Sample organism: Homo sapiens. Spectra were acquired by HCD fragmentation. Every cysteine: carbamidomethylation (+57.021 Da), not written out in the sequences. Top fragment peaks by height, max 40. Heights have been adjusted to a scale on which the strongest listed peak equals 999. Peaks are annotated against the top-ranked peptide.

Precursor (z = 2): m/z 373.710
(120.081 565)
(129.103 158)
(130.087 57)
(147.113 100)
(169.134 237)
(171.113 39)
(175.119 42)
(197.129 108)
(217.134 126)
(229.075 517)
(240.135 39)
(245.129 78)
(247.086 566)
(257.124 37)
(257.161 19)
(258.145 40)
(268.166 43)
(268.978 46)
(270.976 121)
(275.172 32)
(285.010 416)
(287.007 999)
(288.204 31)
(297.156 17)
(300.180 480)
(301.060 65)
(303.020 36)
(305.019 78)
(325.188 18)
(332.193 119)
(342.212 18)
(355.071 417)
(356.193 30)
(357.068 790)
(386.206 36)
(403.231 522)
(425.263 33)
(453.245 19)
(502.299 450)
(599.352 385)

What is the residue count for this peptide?
The peptide is 7 residues long.

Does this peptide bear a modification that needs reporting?
No, none.

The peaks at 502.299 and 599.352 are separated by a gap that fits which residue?
Gap of 97.053 observed, consistent with residue mass 97.053 for proline (P).

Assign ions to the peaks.
mz,ion
147.11,y1 +K
275.17,y2 +Q
332.19,y3 +G
403.23,y4 +A
502.30,y5 +V
599.35,y6 +P
300.18,y6 2+
245.13,b2 +FP
129.10,y1-H2O
130.09,y1-NH3
257.16,y2-H2O
258.15,y2-NH3
386.21,y4-NH3
217.13,a2
257.12,int. AGQ
268.17,int. PVA
325.19,int. PVAG
356.19,int. VAGQ
453.25,int. PVAGQ
120.08,immonium F

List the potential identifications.
FPVAGQK
How sure: 90%

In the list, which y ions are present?
y1, y2, y3, y4, y5 and y6.

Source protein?
UV excision repair protein RAD23 homolog A (RAD23A, P54725), residues 41 to 47; the same sequence is also encoded elsewhere (other genes: 1).

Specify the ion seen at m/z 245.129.
The identity of the m/z 245.129 peak is b2: the first 2 residues (FP), charge 1+.